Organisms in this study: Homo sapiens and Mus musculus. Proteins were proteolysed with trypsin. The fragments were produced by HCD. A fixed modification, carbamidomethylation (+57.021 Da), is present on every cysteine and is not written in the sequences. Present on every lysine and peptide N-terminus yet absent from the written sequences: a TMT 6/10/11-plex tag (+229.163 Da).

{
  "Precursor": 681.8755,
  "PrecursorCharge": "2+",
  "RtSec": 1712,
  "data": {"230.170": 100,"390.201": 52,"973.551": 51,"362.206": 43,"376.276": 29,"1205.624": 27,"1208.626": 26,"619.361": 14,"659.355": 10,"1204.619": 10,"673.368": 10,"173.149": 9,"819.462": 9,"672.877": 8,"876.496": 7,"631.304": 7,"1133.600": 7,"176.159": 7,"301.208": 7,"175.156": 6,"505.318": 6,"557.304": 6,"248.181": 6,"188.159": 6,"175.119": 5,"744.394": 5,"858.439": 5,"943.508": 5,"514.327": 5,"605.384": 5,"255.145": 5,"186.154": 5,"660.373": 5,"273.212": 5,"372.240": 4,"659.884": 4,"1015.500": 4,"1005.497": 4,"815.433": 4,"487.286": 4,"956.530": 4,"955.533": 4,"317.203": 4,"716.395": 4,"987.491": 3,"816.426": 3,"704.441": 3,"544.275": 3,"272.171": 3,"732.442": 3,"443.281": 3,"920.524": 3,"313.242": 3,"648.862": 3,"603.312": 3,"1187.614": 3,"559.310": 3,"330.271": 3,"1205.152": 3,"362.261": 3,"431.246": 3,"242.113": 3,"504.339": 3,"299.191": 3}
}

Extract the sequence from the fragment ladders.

The 2+ precursor at m/z 681.8755 corresponds to a neutral mass of 1361.736 Da.

We read the y series from the C-terminus, starting from water plus a proton (19.018):
y1 376.276: +357.258 = K(+229.16)
y2 505.318: +129.042 = E
y3 619.361: +114.043 = N
y4 732.442: +113.081 = L/I
y5 819.462: +87.020 = S
y6 876.496: +57.034 = G
y7 973.551: +97.055 = P
MH+ minus the last y ion: 389.19 = C(+57.02) with the terminal +229.16

b series, reading in from the N-terminus, initial value a proton (1.007):
b1 390.201: +389.194 = C(+57.02) with the terminal +229.16
b3 544.275: +154.074 = possibly G + P (order not shown)
b4 631.304: +87.029 = S
b5 744.394: +113.090 = L/I
b6 858.439: +114.045 = N
b7 987.491: +129.052 = E
Remaining mass between the last b ion and MH+ - H2O: 357.24 = K(+229.16)

The assignment is CPGSINEK, and calculation gives its mass as 1361.738 Da. Telling L from I takes more than these masses.

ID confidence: almost certain, 99%
Labelled peaks:
mz,ion
230.17,cleaved tag
242.11,PGS internal
362.21,a1
376.28,y1
390.20,b1
487.29,y7++
505.32,y2
544.28,b3
603.31,a4
619.36,y3
631.30,b4
672.88,precursor-H2O++
673.37,precursor-NH3++
716.40,a5
732.44,y4
744.39,b5
819.46,y5
858.44,b6
876.50,y6
955.53,y7-H2O
956.53,y7-NH3
973.55,y7
987.49,b7